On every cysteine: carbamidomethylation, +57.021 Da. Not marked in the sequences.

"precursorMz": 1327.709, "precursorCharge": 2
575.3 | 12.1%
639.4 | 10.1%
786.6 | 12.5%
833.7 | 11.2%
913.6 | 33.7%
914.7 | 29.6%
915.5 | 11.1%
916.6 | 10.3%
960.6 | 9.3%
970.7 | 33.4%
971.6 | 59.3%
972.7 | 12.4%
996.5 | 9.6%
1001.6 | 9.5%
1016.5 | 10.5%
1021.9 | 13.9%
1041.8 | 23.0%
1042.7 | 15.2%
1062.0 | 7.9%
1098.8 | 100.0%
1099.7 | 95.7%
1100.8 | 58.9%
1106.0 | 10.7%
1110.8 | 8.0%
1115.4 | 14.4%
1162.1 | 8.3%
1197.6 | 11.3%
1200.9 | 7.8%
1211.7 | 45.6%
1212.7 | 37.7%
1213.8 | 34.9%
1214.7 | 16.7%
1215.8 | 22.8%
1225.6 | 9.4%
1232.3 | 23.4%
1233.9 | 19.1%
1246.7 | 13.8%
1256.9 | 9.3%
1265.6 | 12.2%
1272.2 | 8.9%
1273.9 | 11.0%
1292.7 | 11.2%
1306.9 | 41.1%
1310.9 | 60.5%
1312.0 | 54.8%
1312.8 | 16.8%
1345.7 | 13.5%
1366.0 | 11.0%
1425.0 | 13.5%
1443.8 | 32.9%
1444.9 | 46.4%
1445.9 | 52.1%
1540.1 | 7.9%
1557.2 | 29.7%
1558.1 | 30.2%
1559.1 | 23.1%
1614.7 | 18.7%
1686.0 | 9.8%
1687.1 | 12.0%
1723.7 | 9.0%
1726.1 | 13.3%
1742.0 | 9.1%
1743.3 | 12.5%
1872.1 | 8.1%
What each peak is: none
First choice: no confident match
Precursor neutral mass: 2653.403 Da

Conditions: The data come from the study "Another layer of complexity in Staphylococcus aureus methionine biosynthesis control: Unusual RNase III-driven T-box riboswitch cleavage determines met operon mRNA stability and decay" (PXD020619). Species: Staphylococcus aureus subsp. aureus str. Newman. Digestion was done with trypsin. Method used for fragmentation: CID. The fragment scans are low resolution (about ±0.5 m/z).